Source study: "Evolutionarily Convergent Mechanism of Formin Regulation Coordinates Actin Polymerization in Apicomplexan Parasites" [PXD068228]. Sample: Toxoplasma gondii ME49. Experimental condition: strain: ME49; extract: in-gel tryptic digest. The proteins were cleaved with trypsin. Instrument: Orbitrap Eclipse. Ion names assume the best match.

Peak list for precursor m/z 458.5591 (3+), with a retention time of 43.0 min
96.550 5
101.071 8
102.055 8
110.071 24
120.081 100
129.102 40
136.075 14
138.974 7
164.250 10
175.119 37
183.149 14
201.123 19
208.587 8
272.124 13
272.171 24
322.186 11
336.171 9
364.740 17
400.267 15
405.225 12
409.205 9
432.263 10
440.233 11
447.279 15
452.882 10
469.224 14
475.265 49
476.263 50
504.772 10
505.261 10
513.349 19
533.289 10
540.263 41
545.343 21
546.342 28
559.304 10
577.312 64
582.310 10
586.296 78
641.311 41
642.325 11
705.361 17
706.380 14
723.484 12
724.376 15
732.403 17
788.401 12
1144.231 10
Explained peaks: Imm-Q = 101.071; b2-NH3²⁺ = 120.081; y1 = 175.119; y2 = 322.186; y3-CH4SO = 405.225; b4-H2O = 440.233; p-NH3³⁺ = 452.882; y3 = 469.224; y4-CH4SO = 476.263; y4 = 540.263; y5-CH4SO = 577.312; b5 = 586.296; y5 = 641.311; y6-CH4SO = 724.376
Best hit: RVSDQFTAM[Oxidation]FR
How sure: 0.99
Modifications: oxidation on M9; Chemical formula: C59H92N18O18S; Calculated mass: 1372.6558 Da; Error: -0.2 ppm; Share of listed intensity explained: 49%; Bonds covered: 6 of 10; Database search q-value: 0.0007; From protein: Tubulin beta chain (P10878); Residues the ladder does not order: R1-Q5